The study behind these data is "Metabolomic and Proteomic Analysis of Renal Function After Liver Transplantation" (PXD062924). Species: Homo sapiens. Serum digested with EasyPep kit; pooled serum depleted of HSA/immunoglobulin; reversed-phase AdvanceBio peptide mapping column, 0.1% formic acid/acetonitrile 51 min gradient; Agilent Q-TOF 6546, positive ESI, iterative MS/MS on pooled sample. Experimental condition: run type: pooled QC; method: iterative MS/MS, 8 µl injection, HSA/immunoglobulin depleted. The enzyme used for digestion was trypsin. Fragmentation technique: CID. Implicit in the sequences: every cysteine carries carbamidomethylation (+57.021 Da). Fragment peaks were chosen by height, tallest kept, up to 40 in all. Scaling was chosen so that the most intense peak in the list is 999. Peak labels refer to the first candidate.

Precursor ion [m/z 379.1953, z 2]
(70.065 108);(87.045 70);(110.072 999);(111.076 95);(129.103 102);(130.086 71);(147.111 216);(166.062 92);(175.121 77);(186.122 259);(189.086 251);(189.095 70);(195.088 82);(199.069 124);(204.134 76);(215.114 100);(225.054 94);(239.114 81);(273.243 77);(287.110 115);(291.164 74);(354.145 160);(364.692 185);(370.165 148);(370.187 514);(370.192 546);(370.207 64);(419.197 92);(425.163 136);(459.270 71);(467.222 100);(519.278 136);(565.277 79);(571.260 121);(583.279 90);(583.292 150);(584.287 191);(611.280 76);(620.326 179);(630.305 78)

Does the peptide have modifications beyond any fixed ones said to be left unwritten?
None to report.

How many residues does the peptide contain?
Residue count: 7.

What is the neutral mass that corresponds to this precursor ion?
First m/z − 1.00728, then × 2: 756.376 Da.

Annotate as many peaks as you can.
{"147.111": "y1+ +K", "204.134": "y2+ +G", "291.164": "y3+ +S", "519.278": "y5+ +DL", "620.326": "y6+ +T", "239.114": "b2+ +HT", "354.145": "b3+ +D", "467.222": "b4+ +L", "611.280": "b6+ +SG", "129.103": "y1-H2O+", "130.086": "y1-NH3+", "186.122": "y2-H2O+", "583.279": "a6+", "370.192": "parent-H2O++", "110.072": "Imm-H", "111.076": "Imm-H isotope"}

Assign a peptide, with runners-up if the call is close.
HTDLSGK (0.98)

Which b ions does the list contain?
b2, b3, b4 and b6.

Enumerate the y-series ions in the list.
y1, y2, y3, y5 and y6.

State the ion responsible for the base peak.
At m/z 110.072 the ion is Imm-H, which denotes the immonium ion of histidine.